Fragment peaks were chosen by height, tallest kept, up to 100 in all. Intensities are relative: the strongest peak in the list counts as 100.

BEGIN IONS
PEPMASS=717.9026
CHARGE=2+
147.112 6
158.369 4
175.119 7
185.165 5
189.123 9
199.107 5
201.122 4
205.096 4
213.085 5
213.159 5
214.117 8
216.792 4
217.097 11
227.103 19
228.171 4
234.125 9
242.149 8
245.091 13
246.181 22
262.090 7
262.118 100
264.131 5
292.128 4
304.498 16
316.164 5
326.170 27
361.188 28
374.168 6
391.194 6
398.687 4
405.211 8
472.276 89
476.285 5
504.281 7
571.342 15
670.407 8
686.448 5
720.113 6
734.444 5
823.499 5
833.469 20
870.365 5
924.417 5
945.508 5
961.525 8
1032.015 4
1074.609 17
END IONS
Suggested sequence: FNVLQYVVPEVK (near certain, 99%)
Mods: none
Calculated mass: 1433.7919 Da
Error: -0.8 ppm
Explained intensity: 78%
Bonds covered: 9 of 11
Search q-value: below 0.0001
Source protein: Eukaryotic translation initiation factor 3 subunit A (EIF3A, Q14152)
Species: Homo sapiens
Order taken from the database: F1-N2, P9-E10
Matched peaks:
y1	147.112
y2	246.181
y4	472.276
y5	571.342
y6	670.407
y7	833.469
y8	961.525
y9	1074.609
b2	262.118
b3	361.188
y2-H2O	228.171
b2-NH3	245.091
b8-H2O	945.508
a2	234.125
int. VL-CO	185.165
int. PE-CO	199.107
int. VL	213.159
int. NV	214.117
int. PE	227.103
int. LQ	242.149
int. QY-CO	264.131
int. QY	292.128
int. VPE	326.170
int. QYV	391.194
int. LQY	405.211
int. VLQY	504.281

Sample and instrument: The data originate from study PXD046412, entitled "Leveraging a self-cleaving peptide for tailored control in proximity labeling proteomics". The sample derives from Homo sapiens. Recorded for this sample: material: cells; extract: streptavidin pull-down of biotinylated proteins. Proteolytic enzyme: trypsin. For these measurements the instrument was Q Exactive HF. Multiply charged fragments may be listed at their singly charged m/z, since the data were charge-deconvoluted.